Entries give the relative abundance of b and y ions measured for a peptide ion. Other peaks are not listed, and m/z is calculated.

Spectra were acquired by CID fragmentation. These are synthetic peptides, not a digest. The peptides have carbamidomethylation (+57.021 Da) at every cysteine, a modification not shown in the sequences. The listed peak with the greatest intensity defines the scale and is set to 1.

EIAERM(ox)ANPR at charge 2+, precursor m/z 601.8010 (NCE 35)
175.119 (0.04) y1
243.134 (0.02) b2
272.172 (0.37) y2
300.161 (0.01) b5 2+
314.171 (0.01) b3
373.679 (0.01) b6 2+
380.698 (0.66) y6 2+
386.215 (0.09) y3
443.214 (0.03) b4
445.219 (0.06) y7 2+
457.252 (0.15) y4
466.219 (0.03) b8 2+
480.738 (0.06) y8 2+
514.745 (0.04) b9 2+
537.280 (1.00) y9 2+
604.287 (0.02) y5
746.350 (0.06) b6
760.388 (0.03) y6
817.387 (0.08) b7
889.431 (0.01) y7
931.430 (0.44) b8
960.468 (0.01) y8
1028.483 (0.07) b9
1073.552 (0.02) y9

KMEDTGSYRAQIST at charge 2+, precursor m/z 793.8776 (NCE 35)
260.143 (0.04) b2
320.182 (0.02) y3
375.160 (0.01) b7 2+
389.185 (0.05) b3
448.240 (0.03) y4
463.241 (0.01) y8 2+
504.212 (0.33) b4
519.277 (0.03) y5
534.743 (0.02) b9 2+
542.275 (0.03) y10 2+
570.261 (0.09) b10 2+
599.789 (0.01) y11 2+
605.260 (0.08) b5
634.290 (0.37) b11 2+
662.281 (0.06) b6
664.310 (0.06) y12 2+
675.378 (0.38) y6
690.832 (0.92) b12 2+
729.830 (0.35) y13 2+
734.348 (1.00) b13 2+
749.313 (0.15) b7
838.442 (0.11) y7
912.377 (0.05) b8
925.474 (0.11) y8
982.495 (0.33) y9
1068.478 (0.12) b9
1083.543 (0.81) y10
1139.515 (0.08) b10
1198.570 (0.20) y11
1267.574 (0.08) b11
1327.612 (0.26) y12
1380.658 (0.03) b12
1458.653 (0.28) y13
1467.690 (0.01) b13

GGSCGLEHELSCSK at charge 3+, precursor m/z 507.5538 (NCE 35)
147.113 (0.01) y1
202.082 (0.04) b3
234.145 (0.01) y2
241.107 (0.01) y4 2+
362.113 (0.04) b4
362.171 (0.04) y6 2+
394.175 (0.02) y3
399.664 (0.02) b8 2+
419.134 (0.01) b5
430.700 (0.11) y7 2+
481.208 (0.14) y4
495.221 (0.11) y8 2+
520.727 (0.07) b10 2+
532.218 (0.02) b6
551.763 (0.08) y9 2+
564.243 (0.01) b11 2+
580.274 (0.51) y10 2+
594.292 (0.06) y5
644.258 (0.01) b12 2+
660.290 (1.00) y11 2+
661.261 (0.50) b7
687.774 (0.01) b13 2+
703.806 (0.37) y12 2+
723.334 (0.05) y6
732.316 (0.01) y13 2+
798.320 (0.01) b8
860.393 (0.01) y7
927.362 (0.01) b9
989.436 (0.01) y8
1040.447 (0.01) b10

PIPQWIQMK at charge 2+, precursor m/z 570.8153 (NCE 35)
211.144 (0.12) b2
260.152 (0.01) y4 2+
278.153 (0.01) y2
308.197 (0.01) b3
353.191 (0.01) y5 2+
406.212 (0.02) y3
417.221 (0.01) y6 2+
436.255 (0.01) b4
465.747 (1.00) y7 2+
519.296 (0.02) y4
522.289 (0.04) y8 2+
622.335 (0.01) b5
705.375 (0.04) y5
735.419 (0.02) b6
833.434 (0.01) y6
863.477 (0.01) b7
930.487 (0.85) y7
994.518 (0.02) b8
1043.571 (0.01) y8

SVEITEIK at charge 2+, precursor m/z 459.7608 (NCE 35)
147.113 (0.01) y1
187.108 (0.26) b2
245.647 (0.01) y4 2+
260.197 (0.04) y2
302.189 (0.01) y5 2+
316.150 (0.08) b3
366.711 (0.04) y6 2+
389.239 (0.03) y3
416.245 (0.01) y7 2+
429.234 (0.05) b4
490.287 (0.10) y4
530.282 (0.02) b5
603.371 (0.16) y5
659.325 (0.02) b6
732.414 (1.00) y6
772.409 (0.03) b7
831.482 (0.01) y7

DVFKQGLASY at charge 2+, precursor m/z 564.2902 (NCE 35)
182.081 (0.20) y1
215.103 (0.22) b2
269.113 (0.33) y2
338.177 (0.05) b6 2+
340.150 (0.18) y3
362.171 (0.13) b3
394.719 (0.01) b7 2+
430.237 (0.06) b8 2+
453.234 (0.04) y4
457.243 (0.58) y8 2+
473.753 (0.50) b9 2+
490.266 (0.09) b4
506.777 (0.02) y9 2+
510.256 (0.08) y5
618.325 (0.08) b5
638.314 (0.20) y6
675.346 (0.05) b6
766.409 (0.36) y7
788.430 (0.51) b7
859.467 (0.63) b8
913.478 (1.00) y8
946.499 (0.56) b9

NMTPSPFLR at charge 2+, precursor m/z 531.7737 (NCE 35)
175.119 (0.01) y1
246.091 (0.40) b2
266.666 (0.01) y4 2+
288.203 (0.01) y2
310.182 (0.01) y5 2+
347.138 (0.37) b3
358.708 (0.03) y6 2+
409.232 (0.11) y7 2+
435.271 (0.01) y3
444.191 (0.01) b4
474.752 (0.02) y8 2+
532.324 (0.01) y4
619.356 (0.01) y5
628.276 (0.01) b6
716.409 (1.00) y6
775.344 (0.01) b7
817.457 (0.43) y7
888.428 (0.01) b8
948.497 (0.01) y8

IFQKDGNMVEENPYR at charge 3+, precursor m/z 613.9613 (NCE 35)
175.119 (0.01) y1
218.121 (0.01) y3 2+
259.160 (0.01) b4 2+
261.160 (0.10) b2
275.143 (0.01) y4 2+
316.674 (0.01) b5 2+
338.182 (0.04) y2
339.664 (0.01) y5 2+
345.184 (0.01) b6 2+
389.218 (0.09) b3
402.206 (0.04) b7 2+
404.185 (0.07) y6 2+
435.235 (0.36) y3
453.719 (0.20) y7 2+
467.726 (0.14) b8 2+
517.260 (0.45) b9 2+
517.313 (0.45) b4
519.240 (0.04) y8 2+
549.278 (0.26) y4
576.261 (0.04) y9 2+
581.782 (0.23) b10 2+
604.772 (0.22) y10 2+
632.340 (0.05) b5
646.303 (0.22) b11 2+
662.285 (0.02) y11 2+
678.321 (0.32) y5
689.362 (0.04) b6
703.324 (0.28) b12 2+
726.333 (0.13) y12 2+
751.851 (0.01) b13 2+
790.362 (0.84) y13 2+
803.405 (0.05) b7
807.363 (1.00) y6
833.383 (0.03) b14 2+
863.896 (0.16) y14 2+
906.432 (0.15) y7
934.445 (0.29) b8
1033.514 (0.11) b9
1037.472 (0.01) y8
1162.556 (0.02) b10
1208.536 (0.01) y10
1291.599 (0.01) b11
1323.563 (0.01) y11
1405.642 (0.01) b12

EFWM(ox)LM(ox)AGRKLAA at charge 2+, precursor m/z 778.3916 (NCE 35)
274.176 (0.01) y3
277.118 (0.02) b2
308.200 (0.01) y6 2+
402.271 (0.06) y4
417.237 (0.04) y8 2+
463.198 (0.03) b3
547.296 (0.05) y10 2+
558.372 (0.09) y5
577.760 (0.03) b9 2+
610.233 (0.15) b4
615.394 (0.16) y6
640.336 (0.22) y11 2+
641.807 (0.15) b10 2+
686.431 (0.17) y7
698.349 (0.93) b11 2+
713.870 (0.12) y12 2+
723.317 (0.10) b5
733.868 (1.00) b12 2+
833.466 (0.13) y8
870.352 (0.09) b6
941.390 (0.08) b7
946.550 (0.15) y9
998.411 (0.03) b8
1093.586 (0.04) y10
1154.512 (0.11) b9
1279.665 (0.02) y11
1282.607 (0.05) b10
1395.691 (0.01) b11
1426.733 (0.01) y12
1466.728 (0.01) b12

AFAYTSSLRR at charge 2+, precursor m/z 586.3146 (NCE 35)
175.119 (0.26) y1
219.113 (0.67) b2
290.150 (0.51) b3
309.688 (0.06) y5 2+
331.220 (0.04) y2
360.212 (0.11) y6 2+
441.743 (0.33) y7 2+
444.304 (0.10) y3
453.213 (0.07) b4
477.262 (0.62) y8 2+
499.259 (0.01) b9 2+
531.336 (0.11) y4
550.796 (0.33) y9 2+
554.261 (0.07) b5
618.368 (0.24) y5
641.293 (0.07) b6
719.416 (0.31) y6
728.325 (0.01) b7
841.409 (0.03) b8
882.479 (0.14) y7
953.516 (0.15) y8
997.510 (1.00) b9
1100.585 (0.01) y9